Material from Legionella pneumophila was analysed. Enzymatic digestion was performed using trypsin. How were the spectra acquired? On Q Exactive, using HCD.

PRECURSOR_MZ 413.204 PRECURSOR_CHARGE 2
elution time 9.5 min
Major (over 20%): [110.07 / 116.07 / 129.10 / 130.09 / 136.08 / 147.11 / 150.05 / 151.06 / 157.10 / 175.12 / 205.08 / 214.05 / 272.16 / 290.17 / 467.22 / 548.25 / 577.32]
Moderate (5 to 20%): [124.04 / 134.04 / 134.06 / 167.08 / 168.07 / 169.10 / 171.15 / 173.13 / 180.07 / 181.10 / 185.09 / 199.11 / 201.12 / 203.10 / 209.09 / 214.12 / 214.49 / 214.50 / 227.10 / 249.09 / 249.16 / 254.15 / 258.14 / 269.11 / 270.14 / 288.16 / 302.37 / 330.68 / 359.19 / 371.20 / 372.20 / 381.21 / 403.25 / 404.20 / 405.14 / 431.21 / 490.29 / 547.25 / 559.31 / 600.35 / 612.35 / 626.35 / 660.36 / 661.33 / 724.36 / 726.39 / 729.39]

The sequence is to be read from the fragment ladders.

The precursor ion (m/z 413.204, charge 2+) has a neutral mass of 824.393 Da.

y ladder (C-terminus first), start = water + proton (19.018):
y1 147.11: +128.09 = K
y2 290.17: +143.06 = E(+14.02)
y3 403.25: +113.08 = L/I
y4 490.29: +87.04 = S
y5 577.32: +87.03 = S
y6 724.36: +147.04 = M(+15.99)
Between the last y ion and the whole peptide (MH+): 101.04 = T

TM(ox)SSLE(me)K is the matched peptide, and its calculated mass is 824.395 Da. Telling L from I takes more than these masses.

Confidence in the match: good, 90%
Ion assignments:
y1-18 129.10
y1-17 130.09
y1 147.11
b2-64 185.09
b2 249.09
internal SSL-18 270.14
y2-18 272.16
internal SSL 288.16
y2 290.17
parent-64(2+) 381.21
y3 403.25
parent-18(2+) 404.20
b4-18 405.14
internal SSLE(me) 431.21
y4 490.29
y5-18 559.31
y5 577.32
y6-64 660.36
y6 724.36